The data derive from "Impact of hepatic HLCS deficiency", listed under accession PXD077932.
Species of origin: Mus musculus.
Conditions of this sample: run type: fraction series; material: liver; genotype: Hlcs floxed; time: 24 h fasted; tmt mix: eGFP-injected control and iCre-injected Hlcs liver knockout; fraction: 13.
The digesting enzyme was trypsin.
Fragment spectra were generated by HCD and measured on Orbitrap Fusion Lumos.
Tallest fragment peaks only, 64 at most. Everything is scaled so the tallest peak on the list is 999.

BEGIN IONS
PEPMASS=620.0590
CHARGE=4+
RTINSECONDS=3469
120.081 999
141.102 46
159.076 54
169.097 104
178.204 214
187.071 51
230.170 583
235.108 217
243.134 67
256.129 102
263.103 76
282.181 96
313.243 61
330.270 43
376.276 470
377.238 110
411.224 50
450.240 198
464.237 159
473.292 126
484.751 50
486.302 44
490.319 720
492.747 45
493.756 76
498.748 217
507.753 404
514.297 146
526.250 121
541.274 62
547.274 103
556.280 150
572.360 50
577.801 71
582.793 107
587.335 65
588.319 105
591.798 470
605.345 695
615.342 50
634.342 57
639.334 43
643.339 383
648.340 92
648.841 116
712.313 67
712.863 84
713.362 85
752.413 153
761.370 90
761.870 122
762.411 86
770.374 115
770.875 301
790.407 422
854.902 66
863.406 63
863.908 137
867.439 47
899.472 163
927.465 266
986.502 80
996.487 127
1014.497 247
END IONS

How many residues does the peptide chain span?
17 residues long.

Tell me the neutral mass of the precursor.
2476.207 Da, from (m/z − 1.00728) × 4.

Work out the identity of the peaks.
120.081,immonium F
141.102,PA-CO internal
159.076,DA-CO internal
169.097,PA internal
187.071,DA internal
230.170,tag ion
235.108,DF-CO internal
243.134,LE internal
256.129,SPA internal
263.103,DF internal
282.181,PAL internal
376.276,y1
377.238,b1
411.224,PALE internal
464.237,b5++
473.292,y2-NH3
486.302,a2
490.319,y2
498.748,b6-H2O++
507.753,b6++
514.297,b2
526.250,PALED internal
547.274,b7-H2O++
556.280,b7++
582.793,b8-H2O++
587.335,y3-H2O
588.319,y3-NH3
591.798,b8++
605.345,y3
615.342,a3
639.334,b9-H2O++
643.339,b3
648.340,b9++
648.841,b9++ iso1
712.863,b10++
713.362,b10++ iso1
752.413,y4
761.370,b11-H2O++
761.870,b11-H2O++ iso1
762.411,a4
770.374,b11++
790.407,b4
863.406,b13++
867.439,y5
899.472,a5
927.465,b5
986.502,a6
996.487,b6-H2O
1014.497,b6

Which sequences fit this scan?
#1 (+229.16)-FHEFHSPALEDADFDNK(+229.16) (prob. 99%)

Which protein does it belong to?
EH domain-containing protein 3 (Ehd3, Q9QXY6), residues 42 to 58 (shared; other genes: 1).